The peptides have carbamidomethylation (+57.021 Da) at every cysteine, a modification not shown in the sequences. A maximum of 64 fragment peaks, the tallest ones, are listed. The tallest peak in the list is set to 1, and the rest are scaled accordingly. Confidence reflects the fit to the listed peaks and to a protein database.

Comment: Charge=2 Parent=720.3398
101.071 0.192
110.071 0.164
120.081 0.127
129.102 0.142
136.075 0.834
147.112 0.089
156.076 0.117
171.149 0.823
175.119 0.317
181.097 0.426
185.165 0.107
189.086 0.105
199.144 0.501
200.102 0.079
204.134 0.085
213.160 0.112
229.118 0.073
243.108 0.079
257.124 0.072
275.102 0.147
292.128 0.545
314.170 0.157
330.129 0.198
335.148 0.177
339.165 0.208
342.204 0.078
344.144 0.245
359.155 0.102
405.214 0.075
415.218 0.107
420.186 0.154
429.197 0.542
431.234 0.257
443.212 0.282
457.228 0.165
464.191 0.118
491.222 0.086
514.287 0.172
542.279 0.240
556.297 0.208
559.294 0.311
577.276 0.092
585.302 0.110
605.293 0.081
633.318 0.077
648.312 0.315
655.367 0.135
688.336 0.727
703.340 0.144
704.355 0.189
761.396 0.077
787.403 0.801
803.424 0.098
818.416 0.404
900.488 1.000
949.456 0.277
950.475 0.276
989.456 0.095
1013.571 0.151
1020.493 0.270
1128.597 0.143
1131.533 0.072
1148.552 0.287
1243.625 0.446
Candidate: YQQAMGIAIECR [99%]
Molecular formula: C60H98N18O19S2 | Calculated mass: 1438.6697 Da | Share of listed intensity explained: 30% | Bonds covered: 10 of 11 | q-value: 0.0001 | Residues the ladder does not order: Y1-Q2
Annotation:
101.071 0.192 [imm. Q]
110.071 0.164 [n/a]
120.081 0.127 [n/a]
129.102 0.142 [n/a]
136.075 0.834 [imm. Y]
147.112 0.089 [n/a]
156.076 0.117 [n/a]
171.149 0.823 [n/a]
175.119 0.317 [y1]
181.097 0.426 [n/a]
185.165 0.107 [n/a]
189.086 0.105 [n/a]
199.144 0.501 [n/a]
200.102 0.079 [n/a]
204.134 0.085 [n/a]
213.160 0.112 [n/a]
229.118 0.073 [n/a]
243.108 0.079 [n/a]
257.124 0.072 [n/a]
275.102 0.147 [b2-NH3]
292.128 0.545 [b2]
314.170 0.157 [AIE internal]
330.129 0.198 [n/a]
335.148 0.177 [y2]
339.165 0.208 [n/a]
342.204 0.078 [n/a]
344.144 0.245 [n/a]
359.155 0.102 [n/a]
405.214 0.075 [n/a]
415.218 0.107 [n/a]
420.186 0.154 [b3]
429.197 0.542 [n/a]
431.234 0.257 [n/a]
443.212 0.282 [n/a]
457.228 0.165 [n/a]
464.191 0.118 [y3]
491.222 0.086 [b4]
514.287 0.172 [n/a]
542.279 0.240 [n/a]
556.297 0.208 [n/a]
559.294 0.311 [n/a]
577.276 0.092 [y4]
585.302 0.110 [n/a]
605.293 0.081 [n/a]
633.318 0.077 [n/a]
648.312 0.315 [y5]
655.367 0.135 [n/a]
688.336 0.727 [n/a]
703.340 0.144 [n/a]
704.355 0.189 [n/a]
761.396 0.077 [y6]
787.403 0.801 [n/a]
803.424 0.098 [n/a]
818.416 0.404 [y7]
900.488 1.000 [n/a]
949.456 0.277 [y8]
950.475 0.276 [n/a]
989.456 0.095 [n/a]
1013.571 0.151 [n/a]
1020.493 0.270 [y9]
1128.597 0.143 [n/a]
1131.533 0.072 [y10-NH3]
1148.552 0.287 [y10]
1243.625 0.446 [n/a]

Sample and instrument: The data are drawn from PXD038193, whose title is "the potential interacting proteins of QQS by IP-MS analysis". Sample: Arabidopsis thaliana. Conditions of this sample: material: anthers; time: flower stage 12-15; genotype: QQS overexpression (35S:QQS-Flag); extract: anti-FLAG immunoprecipitation. The enzyme used for digestion was trypsin. Peptides were fragmented with HCD and the spectra were recorded on LTQ.